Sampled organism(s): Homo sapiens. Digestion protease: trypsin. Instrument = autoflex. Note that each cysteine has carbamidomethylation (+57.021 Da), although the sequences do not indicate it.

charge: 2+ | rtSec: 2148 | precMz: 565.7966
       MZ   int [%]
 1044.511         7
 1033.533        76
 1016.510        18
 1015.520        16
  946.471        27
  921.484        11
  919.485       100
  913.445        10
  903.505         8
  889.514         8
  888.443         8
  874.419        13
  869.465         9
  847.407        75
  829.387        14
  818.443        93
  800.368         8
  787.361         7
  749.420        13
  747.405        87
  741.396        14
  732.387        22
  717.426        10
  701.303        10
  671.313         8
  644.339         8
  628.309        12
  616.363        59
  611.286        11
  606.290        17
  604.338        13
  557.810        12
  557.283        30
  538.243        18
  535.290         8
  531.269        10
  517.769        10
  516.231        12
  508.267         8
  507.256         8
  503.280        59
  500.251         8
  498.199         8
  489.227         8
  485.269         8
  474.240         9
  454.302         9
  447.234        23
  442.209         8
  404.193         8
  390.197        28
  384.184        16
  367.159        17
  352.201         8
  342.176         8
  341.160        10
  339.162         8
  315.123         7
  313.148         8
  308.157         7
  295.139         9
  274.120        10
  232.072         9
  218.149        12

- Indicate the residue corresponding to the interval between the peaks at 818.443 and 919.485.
  The gap is 101.042, which matches threonine (T), residue mass 101.048.

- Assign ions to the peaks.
  218.149 -> y2 +AK | 390.197 -> y4 +GD | 503.280 -> y5 +L | 616.363 -> y6 +L | 747.405 -> y7 +M | 818.443 -> y8 +A | 919.485 -> y9 +T | 1033.533 -> y10 +N | 313.148 -> b3 +PNT | 384.184 -> b4 +A | 628.309 -> b6 +ML | 741.396 -> b7 +L | 913.445 -> b9 +GD | 485.269 -> y5-H2O | 1015.520 -> y10-H2O | 1016.510 -> y10-NH3 | 508.267 -> y10-H2O++ | 295.139 -> b3-H2O | 367.159 -> b4-NH3 | 498.199 -> b5-NH3 | 611.286 -> b6-NH3 | 557.283 -> p-NH3++

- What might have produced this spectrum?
  #1 PNTAMLLGDAK	0.99

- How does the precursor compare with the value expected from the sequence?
  The theoretical m/z is 565.7973, which gives an error of -1.3 ppm.

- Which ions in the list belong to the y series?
  y2, y4, y5, y6, y7, y8, y9 and y10.